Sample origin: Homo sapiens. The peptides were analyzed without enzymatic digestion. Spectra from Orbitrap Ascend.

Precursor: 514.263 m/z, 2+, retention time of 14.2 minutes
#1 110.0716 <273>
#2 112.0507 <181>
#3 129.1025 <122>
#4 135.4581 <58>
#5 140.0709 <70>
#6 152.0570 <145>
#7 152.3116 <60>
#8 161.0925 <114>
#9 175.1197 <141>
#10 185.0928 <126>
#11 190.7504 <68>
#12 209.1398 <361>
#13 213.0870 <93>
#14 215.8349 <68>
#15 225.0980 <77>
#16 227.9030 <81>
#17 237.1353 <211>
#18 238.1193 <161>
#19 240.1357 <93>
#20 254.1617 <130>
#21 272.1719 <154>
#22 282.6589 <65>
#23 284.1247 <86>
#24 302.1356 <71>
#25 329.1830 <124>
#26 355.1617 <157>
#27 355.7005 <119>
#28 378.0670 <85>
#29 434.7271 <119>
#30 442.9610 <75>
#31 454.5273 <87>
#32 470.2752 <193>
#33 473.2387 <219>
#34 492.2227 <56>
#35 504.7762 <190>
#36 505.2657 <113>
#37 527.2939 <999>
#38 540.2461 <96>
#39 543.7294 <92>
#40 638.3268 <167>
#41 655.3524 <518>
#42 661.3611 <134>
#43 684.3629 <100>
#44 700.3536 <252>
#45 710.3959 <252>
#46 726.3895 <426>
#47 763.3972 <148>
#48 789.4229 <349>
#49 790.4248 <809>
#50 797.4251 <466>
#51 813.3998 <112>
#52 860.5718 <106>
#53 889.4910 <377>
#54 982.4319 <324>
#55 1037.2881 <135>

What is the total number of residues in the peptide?
Residues: 10.

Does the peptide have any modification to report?
No, nothing to report.

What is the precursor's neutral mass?
1026.511 Da, from (m/z − 1.00728) × 2.

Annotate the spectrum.
  175.1197 y1
  272.1719 y2
  470.2752 y4
  527.2939 y5
  655.3524 y6
  726.3895 y7
  797.4251 y8
  302.1356 b3
  254.1617 y2-H2O
  638.3268 y6-NH3
  213.0870 b2-H2O
  284.1247 b3-H2O
  355.1617 b4-H2O
  540.2461 b6-H2O

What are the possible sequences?
1) ETAAQGPTPR 99%

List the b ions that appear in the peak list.
b3.

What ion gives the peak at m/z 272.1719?
Peak m/z 272.1719 -> y2: the last 2 residues (PR), charge 1+.